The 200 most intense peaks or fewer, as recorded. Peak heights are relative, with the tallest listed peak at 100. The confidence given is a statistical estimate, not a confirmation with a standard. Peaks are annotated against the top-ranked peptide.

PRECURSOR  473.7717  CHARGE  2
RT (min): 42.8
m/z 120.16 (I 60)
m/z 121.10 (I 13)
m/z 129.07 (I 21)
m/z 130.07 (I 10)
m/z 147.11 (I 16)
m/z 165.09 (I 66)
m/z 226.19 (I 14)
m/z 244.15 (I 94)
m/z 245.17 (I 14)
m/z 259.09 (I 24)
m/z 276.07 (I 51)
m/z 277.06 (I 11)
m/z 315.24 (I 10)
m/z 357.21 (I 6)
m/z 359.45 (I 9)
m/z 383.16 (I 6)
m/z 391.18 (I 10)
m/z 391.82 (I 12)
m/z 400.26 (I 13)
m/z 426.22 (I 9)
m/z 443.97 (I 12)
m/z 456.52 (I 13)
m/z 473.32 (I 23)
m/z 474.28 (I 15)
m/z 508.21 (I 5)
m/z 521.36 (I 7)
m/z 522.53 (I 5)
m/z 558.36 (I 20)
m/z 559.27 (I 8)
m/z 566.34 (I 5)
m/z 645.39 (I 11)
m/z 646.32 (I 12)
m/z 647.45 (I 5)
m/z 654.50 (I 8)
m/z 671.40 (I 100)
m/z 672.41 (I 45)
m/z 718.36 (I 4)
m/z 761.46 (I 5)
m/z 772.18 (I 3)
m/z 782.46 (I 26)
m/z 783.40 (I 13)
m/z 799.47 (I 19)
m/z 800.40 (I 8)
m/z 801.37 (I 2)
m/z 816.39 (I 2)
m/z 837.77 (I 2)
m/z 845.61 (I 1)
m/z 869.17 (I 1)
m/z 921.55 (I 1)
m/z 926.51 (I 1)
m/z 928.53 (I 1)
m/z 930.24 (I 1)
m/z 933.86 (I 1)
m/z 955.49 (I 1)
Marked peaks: 147.11 y1 +K | 244.15 y2 +P | 357.21 y3 +L | 558.36 y5 +NS | 671.40 y6 +L | 799.47 y7 +Q | 400.26 y7^2 | 276.07 b2 +FQ | 800.40 b7 | 129.07 y1-H2O | 226.19 y2-H2O | 426.22 y4-H2O | 391.18 y7-H2O^2 | 259.09 b2-NH3 | 782.46 b7-H2O or y7-NH3 | 559.27 y5+i | 672.41 y6+i | 801.37 b7+i
Interpretation: FQLNSLPK
Confidence: 0.99
Mods: none
Calculated monoisotopic mass: 945.5284 Da
Matched intensity: 57%
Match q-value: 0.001
Taxon: Mus musculus
Measured neutral mass: 945.529 Da
Residues the ladder does not order: N4-S5

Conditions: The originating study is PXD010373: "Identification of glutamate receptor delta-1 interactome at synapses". Derived from Mus musculus. Synaptic membranes from P15 brains; IP with anti-GluD1 or rabbit IgG cross-linked to protein G magnetic beads; on-bead trypsin/LysC digestion, C18 StageTip; nanoLC C18 50 cm, 100 min gradient; Orbitrap Fusion, HCD, ion trap MS/MS. Sample details: strain: Swiss; material: brain synaptic membrane fraction; time: postnatal day 15; extract: immunoprecipitation, on-bead tryptic digest. Digestion: trypsin. The instrument was Orbitrap Fusion Lumos, and the fragmentation method was HCD. Fragment m/z values are accurate only to about 0.5.